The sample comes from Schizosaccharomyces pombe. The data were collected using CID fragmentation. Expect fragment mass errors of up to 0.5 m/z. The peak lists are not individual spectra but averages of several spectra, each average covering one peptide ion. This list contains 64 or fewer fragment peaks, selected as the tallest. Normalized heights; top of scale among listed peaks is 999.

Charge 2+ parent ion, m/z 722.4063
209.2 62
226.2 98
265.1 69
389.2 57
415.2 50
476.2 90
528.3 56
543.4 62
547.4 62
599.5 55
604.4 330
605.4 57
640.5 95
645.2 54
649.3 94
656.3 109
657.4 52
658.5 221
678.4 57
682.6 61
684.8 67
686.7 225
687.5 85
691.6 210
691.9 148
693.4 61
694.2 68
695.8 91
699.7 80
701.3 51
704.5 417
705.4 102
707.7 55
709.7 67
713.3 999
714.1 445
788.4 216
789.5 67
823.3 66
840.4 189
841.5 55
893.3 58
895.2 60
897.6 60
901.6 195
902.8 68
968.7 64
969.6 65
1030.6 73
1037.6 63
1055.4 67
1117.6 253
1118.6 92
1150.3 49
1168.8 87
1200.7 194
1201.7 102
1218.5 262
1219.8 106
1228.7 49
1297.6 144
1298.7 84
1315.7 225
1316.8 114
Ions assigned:
| m/z | ion |
|---|---|
| 713.3 | parent-H2O 2+ |
| 604.4 | y6 |
| 1218.5 | y12 |
| 1117.6 | y11 |
| 1315.7 | y13 |
| 658.5 | y13 2+ |
| 788.4 | y8 |
| 901.6 | y9 |
| 1200.7 | y12-H2O |
| 840.4 | b8 |
| 1297.6 | b13 |
| 1316.8 | y13 M+1 |
| 656.3 | b6 |
| 1201.7 | y12-H2O M+1 |
| 226.2 | b2 |
| 649.3 | b13 2+ or y13-H2O 2+ |
| 1118.6 | y11 M+1 |
| 476.2 | y4 |
| 1168.8 | b12 |
| 1298.7 | b13 M+1 |
| 1030.6 | y10 |
| 1055.4 | b11 |
| 789.5 | y8 M+1 |
| 823.3 | b8-NH3 |
| 968.7 | b10 |
| 1037.6 | b11-H2O |
| 547.4 | y5 |
| 543.4 | b5 |
| 209.2 | b2-NH3 |
| 897.6 | b9 |
| 389.2 | y3 |
| 605.4 | y6 M+1 |
| 841.5 | b8 M+1 |
| 657.4 | b6 M+1 |
Likeliest peptide: KPTSELAIGASLEK (confidence 99%)
Mods: none | Calculated monoisotopic mass: 1442.7981 Da | Intensity explained: 61% | Order not shown by the fragments: A7-I8